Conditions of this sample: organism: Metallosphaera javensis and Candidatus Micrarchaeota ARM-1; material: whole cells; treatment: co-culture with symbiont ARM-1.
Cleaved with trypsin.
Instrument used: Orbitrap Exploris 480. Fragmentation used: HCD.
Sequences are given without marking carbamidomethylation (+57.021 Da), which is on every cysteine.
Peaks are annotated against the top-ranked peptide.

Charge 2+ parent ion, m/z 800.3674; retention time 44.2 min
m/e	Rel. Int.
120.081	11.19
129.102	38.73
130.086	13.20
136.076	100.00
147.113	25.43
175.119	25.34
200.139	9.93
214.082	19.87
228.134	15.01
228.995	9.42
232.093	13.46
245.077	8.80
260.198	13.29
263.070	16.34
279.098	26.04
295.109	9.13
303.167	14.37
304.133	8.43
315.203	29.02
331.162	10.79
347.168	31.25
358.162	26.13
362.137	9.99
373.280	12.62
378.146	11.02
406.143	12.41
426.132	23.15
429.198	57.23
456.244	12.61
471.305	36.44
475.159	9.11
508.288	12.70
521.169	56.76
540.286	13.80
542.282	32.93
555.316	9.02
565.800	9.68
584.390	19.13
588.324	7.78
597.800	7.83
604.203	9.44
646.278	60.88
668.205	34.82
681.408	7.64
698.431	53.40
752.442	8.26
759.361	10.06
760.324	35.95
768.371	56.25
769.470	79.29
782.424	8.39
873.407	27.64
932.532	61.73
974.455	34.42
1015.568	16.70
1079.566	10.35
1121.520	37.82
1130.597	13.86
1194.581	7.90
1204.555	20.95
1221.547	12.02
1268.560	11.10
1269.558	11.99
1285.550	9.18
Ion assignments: 147.113 [y1], 315.203 [y3], 471.305 [y4], 584.390 [y5], 698.431 [y6], 769.470 [y7], 932.532 [y8], 1079.566 [y9], 540.286 [y9^2], 597.800 [y10^2], 406.143 [b3], 521.169 [b4], 668.205 [b5], 129.102 [y1-H2O], 130.086 [y1-NH3], 200.139 [y2-H2O], 681.408 [y6-NH3], 752.442 [y7-NH3], 1015.568 [y9-CH4SO], 508.288 [y9-CH4SO^2], 1130.597 [y10-CH4SO], 565.800 [y10-CH4SO^2], 604.203 [b5-CH4SO], 378.146 [a3], 768.371 [prec-CH4SO^2], 228.134 [internal NL], 263.070 [internal DM(ox)], 279.098 [internal YD], 295.109 [internal MY], 426.132 [internal YDM(ox)], 136.076 [imm(Y)]
Assignment: (pyro)-QMYDM(ox)YANLRPAK
Estimated confidence: moderate, 80%
Alternative assignments: (pyro)-QMYDM(ox)YANIRPAK (very low, 15%)
Leucine and isoleucine cannot be told apart here.
Measured neutral mass: 1598.720 Da